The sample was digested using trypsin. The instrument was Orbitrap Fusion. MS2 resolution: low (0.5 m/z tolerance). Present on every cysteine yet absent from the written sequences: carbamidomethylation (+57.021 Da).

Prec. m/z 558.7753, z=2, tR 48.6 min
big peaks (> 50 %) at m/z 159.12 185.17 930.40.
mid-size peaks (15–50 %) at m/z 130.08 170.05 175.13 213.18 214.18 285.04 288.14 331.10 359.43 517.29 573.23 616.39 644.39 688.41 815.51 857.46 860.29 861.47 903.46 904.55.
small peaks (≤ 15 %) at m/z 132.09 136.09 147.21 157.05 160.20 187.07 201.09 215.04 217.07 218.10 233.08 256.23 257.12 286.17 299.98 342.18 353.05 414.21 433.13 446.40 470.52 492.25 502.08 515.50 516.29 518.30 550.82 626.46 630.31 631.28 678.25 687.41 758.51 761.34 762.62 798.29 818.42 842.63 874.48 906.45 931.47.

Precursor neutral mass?
1115.536 Da, the result of (m/z minus 1.00728) times 2.

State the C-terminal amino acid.
Arginine, written R.

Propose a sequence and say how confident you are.
WDGNENLLR
ID confidence: 99%

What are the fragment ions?
y1+ 175.13, y2+ 288.14, y4+ 515.50, y5+ 644.39, y6+ 758.51, y7+ 815.51, y8+ 930.40, y1-H2O+ 157.05, a3+ 331.10, y8+ M+1 931.47

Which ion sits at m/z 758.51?
m/z 758.51 is labelled y6+, which refers to the last 6 residues (NENLLR), charge 1+.

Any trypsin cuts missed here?
No.

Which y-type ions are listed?
y1, y2, y4, y5, y6, y7 and y8.

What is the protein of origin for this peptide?
Transcriptional regulator, TetR family protein (MSMEG_0859, A0QQS3), residues 223 to 231.